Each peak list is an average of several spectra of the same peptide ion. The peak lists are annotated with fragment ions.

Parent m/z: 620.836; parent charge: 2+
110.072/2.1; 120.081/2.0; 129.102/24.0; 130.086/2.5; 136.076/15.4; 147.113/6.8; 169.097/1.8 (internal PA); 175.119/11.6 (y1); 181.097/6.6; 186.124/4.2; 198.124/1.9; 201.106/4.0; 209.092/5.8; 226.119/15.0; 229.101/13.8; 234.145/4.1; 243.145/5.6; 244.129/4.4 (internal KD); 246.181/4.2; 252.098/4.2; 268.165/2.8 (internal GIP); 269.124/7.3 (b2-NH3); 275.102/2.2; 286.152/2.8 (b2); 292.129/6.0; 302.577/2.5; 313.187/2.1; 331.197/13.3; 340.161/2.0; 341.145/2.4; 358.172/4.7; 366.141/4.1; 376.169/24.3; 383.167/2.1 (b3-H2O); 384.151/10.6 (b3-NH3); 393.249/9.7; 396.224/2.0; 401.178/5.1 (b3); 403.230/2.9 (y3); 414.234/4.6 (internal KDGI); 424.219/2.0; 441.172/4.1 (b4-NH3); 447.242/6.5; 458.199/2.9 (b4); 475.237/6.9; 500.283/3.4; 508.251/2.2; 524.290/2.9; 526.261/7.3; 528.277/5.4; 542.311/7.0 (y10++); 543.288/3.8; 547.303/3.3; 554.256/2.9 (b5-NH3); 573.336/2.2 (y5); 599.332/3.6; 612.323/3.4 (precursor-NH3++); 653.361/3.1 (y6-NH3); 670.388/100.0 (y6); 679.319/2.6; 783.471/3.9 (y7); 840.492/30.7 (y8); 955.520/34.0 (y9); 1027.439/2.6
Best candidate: (carb)-NKDGIPAVVER
Certainty: secure
Molecular formula: C52H89N17O18
Explained intensity: 50%
Bond coverage: 8 of 10
Protein match: Large ribosomal subunit protein uL2 (rplB, P60422)
Position in protein: 70-80
Order taken from the database: A7-V8, V9-E10

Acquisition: Sample: Escherichia coli. Precursor fragmentation: HCD.